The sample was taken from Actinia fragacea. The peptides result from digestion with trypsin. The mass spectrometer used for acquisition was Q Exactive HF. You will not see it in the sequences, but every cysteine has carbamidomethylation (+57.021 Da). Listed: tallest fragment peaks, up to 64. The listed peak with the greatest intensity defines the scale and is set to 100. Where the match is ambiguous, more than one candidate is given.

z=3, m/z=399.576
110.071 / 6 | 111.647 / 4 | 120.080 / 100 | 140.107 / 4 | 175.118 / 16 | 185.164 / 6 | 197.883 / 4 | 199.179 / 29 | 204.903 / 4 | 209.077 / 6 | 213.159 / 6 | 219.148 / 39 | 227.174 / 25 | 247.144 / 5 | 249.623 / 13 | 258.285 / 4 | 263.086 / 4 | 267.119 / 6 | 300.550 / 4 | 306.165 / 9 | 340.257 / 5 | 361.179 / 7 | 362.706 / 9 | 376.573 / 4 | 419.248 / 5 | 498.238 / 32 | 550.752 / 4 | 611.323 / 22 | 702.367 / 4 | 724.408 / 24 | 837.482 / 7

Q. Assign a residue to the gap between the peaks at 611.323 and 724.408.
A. Taking the difference yields 113.085, in agreement with leucine or isoleucine (L/I), residue mass 113.084.

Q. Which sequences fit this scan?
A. FVLLLIHADR
Probability correct: 0.99

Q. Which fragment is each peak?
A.
175.118 → y1
361.179 → y3
498.238 → y4
249.623 → y4++
611.323 → y5
306.165 → y5++
724.408 → y6
362.706 → y6++
837.482 → y7
419.248 → y7++
247.144 → b2
219.148 → a2
185.164 → internal-VL-CO
199.179 → internal-LL-CO
213.159 → internal-VL
227.174 → internal-LL
340.257 → internal-LLL
110.071 → H immonium
120.080 → F immonium